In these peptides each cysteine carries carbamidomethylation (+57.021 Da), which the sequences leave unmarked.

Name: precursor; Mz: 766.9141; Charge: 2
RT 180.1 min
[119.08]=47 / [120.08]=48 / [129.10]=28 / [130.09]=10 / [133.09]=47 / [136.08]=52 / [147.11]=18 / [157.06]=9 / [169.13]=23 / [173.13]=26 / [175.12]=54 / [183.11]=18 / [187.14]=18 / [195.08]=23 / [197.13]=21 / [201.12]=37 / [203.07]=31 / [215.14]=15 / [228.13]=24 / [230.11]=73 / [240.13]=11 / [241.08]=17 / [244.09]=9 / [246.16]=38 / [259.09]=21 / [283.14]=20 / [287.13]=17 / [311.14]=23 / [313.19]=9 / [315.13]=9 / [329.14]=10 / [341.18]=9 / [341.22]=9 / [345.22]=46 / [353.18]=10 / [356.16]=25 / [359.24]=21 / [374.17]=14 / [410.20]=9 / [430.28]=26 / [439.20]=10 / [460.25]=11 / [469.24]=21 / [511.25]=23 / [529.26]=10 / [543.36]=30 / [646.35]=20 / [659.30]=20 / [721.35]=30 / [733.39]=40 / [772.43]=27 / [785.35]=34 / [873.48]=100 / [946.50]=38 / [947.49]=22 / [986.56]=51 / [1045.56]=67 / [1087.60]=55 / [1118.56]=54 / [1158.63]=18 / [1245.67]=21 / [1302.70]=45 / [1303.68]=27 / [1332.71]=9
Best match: LSSGTTLTNDIAIAR (confidence 0.99)
Modified residues: none; Precursor error: -4.5 ppm; Intensity explained: 30%; Backbone bonds with an ion: 11 of 14; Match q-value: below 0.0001; Precursor neutral mass: 1531.814 Da; Order not shown by the fragments: L1-S2, G4-T5, N9-D10
Labelled peaks: 173.13 = a2 | 175.12 = y1 | 183.11 = b2-18 | 201.12 = b2 | 246.16 = y2 | 359.24 = y3 | 430.28 = y4 | 529.26 = b6-18 | 543.36 = y5 | 772.43 = y7 | 873.48 = y8 | 986.56 = y9 | 1087.60 = y10 | 1245.67 = y12 | 1332.71 = y13

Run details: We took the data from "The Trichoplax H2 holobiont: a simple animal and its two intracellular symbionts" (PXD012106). Source species: Trichoplax sp. H2. Experimental condition: material: whole animals. The sample was digested using trypsin. Precursors were fragmented using HCD; instrument: Q Exactive.